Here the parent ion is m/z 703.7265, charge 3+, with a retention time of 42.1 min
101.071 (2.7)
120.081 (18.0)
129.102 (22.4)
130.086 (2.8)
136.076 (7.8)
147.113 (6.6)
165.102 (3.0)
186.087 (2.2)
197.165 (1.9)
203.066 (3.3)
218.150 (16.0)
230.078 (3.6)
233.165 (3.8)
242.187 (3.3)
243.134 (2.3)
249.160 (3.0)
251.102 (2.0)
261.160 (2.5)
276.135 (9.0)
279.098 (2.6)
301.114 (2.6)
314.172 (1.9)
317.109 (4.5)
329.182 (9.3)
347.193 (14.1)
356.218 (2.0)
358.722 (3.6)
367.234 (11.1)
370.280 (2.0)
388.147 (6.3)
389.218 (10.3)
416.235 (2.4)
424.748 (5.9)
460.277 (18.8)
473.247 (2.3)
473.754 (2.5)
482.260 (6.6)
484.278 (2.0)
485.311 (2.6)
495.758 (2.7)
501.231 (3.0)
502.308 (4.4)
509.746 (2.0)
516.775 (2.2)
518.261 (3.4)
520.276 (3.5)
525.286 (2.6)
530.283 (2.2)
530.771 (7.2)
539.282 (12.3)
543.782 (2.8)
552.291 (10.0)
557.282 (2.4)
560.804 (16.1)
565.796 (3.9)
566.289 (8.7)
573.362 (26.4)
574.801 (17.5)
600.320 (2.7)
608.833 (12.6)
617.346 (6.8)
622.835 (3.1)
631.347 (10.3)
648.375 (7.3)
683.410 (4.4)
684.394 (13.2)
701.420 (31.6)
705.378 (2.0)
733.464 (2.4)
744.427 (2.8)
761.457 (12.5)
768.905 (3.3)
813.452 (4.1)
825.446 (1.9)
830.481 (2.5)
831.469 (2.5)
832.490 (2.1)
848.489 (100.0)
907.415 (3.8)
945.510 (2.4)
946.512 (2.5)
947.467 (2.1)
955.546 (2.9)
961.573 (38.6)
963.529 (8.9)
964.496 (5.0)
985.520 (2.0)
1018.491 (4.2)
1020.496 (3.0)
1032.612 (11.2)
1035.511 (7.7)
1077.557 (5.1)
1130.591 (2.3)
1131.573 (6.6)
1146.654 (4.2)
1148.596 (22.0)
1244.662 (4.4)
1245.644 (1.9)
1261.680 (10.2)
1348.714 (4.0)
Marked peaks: [(147.113, "y1 +K"), (218.150, "y2 +A"), (347.193, "y3 +E"), (460.277, "y4 +L"), (573.362, "y5 +L"), (701.420, "y6 +Q"), (961.573, "y8 +LF"), (1032.612, "y9 +A"), (1146.654, "y10 +N"), (1348.714, "y12 +SD"), (242.187, "b2 +KI"), (370.280, "b3 +K"), (485.311, "b4 +D"), (648.375, "b5 +Y"), (761.457, "b6 +I"), (848.489, "b7 +S"), (424.748, "b7^2"), (482.260, "b8^2 +D"), (1077.557, "b9 +N"), (539.282, "b9^2"), (1148.596, "b10 +A"), (574.801, "b10^2"), (1261.680, "b11 +L"), (631.347, "b11^2"), (768.905, "b13^2 +FQ"), (825.446, "b14^2 +L"), (946.512, "b16^2 +LE"), (129.102, "y1-H2O"), (130.086, "y1-NH3"), (329.182, "y3-H2O"), (683.410, "y6-H2O"), (684.394, "y6-NH3"), (744.427, "b6-NH3"), (830.481, "b7-H2O"), (831.469, "b7-NH3"), (416.235, "b7-NH3^2"), (945.510, "b8-H2O"), (473.754, "b8-NH3^2"), (530.283, "b9-H2O^2"), (530.771, "b9-NH3^2"), (1130.591, "b10-H2O"), (1131.573, "b10-NH3"), (565.796, "b10-H2O^2"), (566.289, "b10-NH3^2"), (1244.662, "b11-NH3"), (622.835, "b11-NH3^2"), (733.464, "a6"), (186.087, "internal-NA"), (203.066, "internal-SD"), (230.078, "internal-DN"), (233.165, "internal-LF-CO"), (243.134, "internal-LE"), (251.102, "internal-DY-CO"), (261.160, "internal-LF"), (276.135, "internal-FQ"), (279.098, "internal-DY"), (301.114, "internal-DNA"), (314.172, "internal-LEA"), (317.109, "internal-SDN"), (356.218, "internal-LLE"), (388.147, "internal-SDNA"), (389.218, "internal-LFQ"), (484.278, "internal-QLLE"), (520.276, "internal-IKDY"), (101.071, "Imm-Q"), (120.081, "Imm-F"), (136.076, "Imm-Y")]
Rank 1: KIKDYISDNALFQLLEAK 99%
Molecular formula: C97H157N23O29 | Error: +2.8 ppm | Cleavages seen: 16 of 17 | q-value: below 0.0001 | Source protein: Gliding motility associated protein GldN (Celly_0756, F0RCB1) | Position in protein: 267-284

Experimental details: The study's record names Cellulophaga lytica and Pseudosulfitobacter pseudonitzschiae. Conditions of this sample: material: cells from agar colonies; medium: RMAR agar (1.2% agar). Proteolytic enzyme: trypsin. Fragment spectra were generated by HCD and measured on Orbitrap Exploris 480.